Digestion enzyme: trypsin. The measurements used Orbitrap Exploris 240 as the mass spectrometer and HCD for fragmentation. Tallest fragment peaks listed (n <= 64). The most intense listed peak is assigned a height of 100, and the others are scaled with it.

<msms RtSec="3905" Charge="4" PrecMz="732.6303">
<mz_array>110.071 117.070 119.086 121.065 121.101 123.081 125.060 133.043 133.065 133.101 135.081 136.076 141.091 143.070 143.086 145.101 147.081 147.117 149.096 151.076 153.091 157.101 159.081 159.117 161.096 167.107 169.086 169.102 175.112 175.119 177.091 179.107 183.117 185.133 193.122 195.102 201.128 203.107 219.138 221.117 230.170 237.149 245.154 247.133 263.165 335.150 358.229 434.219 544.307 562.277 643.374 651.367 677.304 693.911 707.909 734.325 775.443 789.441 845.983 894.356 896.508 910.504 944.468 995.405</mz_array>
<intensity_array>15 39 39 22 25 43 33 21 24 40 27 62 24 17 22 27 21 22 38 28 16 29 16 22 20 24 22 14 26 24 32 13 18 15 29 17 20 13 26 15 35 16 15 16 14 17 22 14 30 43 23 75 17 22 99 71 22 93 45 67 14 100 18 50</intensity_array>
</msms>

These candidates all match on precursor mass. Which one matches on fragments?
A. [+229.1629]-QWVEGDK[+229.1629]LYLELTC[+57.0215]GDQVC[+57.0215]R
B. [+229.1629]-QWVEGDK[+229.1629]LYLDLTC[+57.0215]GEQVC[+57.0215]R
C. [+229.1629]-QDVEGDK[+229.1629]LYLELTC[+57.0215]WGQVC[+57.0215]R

Choose A, [+229.1629]-QWVEGDK[+229.1629]LYLELTC[+57.0215]GDQVC[+57.0215]R. b and y ions matched to peaks: 17 for A, 12 for B and 5 for C.

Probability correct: 0.99
Assigned peaks: 133.043 (imm(C(cam))); 136.076 (imm(Y)); 175.119 (y1); 230.170 (cleaved tag); 335.150 (y2); 358.229 (b1); 434.219 (y3); 544.307 (b2); 562.277 (y4); 643.374 (b3); 651.367 (b7 2+); 677.304 (y5); 707.909 (b8 2+); 734.325 (y6); 789.441 (b9 2+); 845.983 (b10 2+); 894.356 (y7); 910.504 (b11 2+); 944.468 (b6); 995.405 (y8)